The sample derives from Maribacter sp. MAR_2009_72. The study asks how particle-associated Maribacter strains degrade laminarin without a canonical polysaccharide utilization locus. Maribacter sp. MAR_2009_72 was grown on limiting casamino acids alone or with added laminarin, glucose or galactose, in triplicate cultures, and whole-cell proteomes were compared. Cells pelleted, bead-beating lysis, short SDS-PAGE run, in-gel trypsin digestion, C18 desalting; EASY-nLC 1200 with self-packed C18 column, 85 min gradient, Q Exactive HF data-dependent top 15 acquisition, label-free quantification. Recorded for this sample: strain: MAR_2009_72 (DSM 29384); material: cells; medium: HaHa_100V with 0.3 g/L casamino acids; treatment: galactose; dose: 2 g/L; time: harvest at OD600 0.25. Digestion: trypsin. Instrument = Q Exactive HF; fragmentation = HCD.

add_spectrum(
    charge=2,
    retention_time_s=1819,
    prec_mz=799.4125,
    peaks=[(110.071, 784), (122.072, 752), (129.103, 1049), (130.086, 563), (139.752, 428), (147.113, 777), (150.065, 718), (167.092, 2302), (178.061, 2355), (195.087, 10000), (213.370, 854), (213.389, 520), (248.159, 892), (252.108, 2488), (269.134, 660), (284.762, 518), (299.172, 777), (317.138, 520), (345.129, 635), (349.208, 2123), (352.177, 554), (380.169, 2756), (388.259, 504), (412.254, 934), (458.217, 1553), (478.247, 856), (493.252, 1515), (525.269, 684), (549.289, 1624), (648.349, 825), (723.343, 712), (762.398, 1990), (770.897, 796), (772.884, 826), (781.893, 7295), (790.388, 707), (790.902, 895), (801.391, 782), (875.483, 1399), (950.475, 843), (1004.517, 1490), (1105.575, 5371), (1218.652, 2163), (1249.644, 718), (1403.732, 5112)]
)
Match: GHGQITEINVAETTK, probability 99%
Mods: none | Calculated mass: 1596.8107 Da | Matched intensity: 70% | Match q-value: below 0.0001 | Precursor neutral mass: 1596.810 Da | Order not fixed by the main ion series: none
Ion assignments:
m/z 110.071: immonium H
m/z 129.103: y1-H2O
m/z 130.086: y1-NH3
m/z 147.113: y1
m/z 167.092: a2
m/z 195.087: b2
m/z 248.159: y2
m/z 252.108: b3
m/z 299.172: GQI internal
m/z 349.208: y3
m/z 380.169: b4
m/z 478.247: y4
m/z 493.252: b5
m/z 525.269: b10++
m/z 549.289: y5
m/z 648.349: y6
m/z 723.343: b7
m/z 762.398: y7
m/z 770.897: y14++
m/z 790.902: prec-NH3++
m/z 875.483: y8
m/z 950.475: b9
m/z 1004.517: y9
m/z 1105.575: y10
m/z 1218.652: y11
m/z 1403.732: y13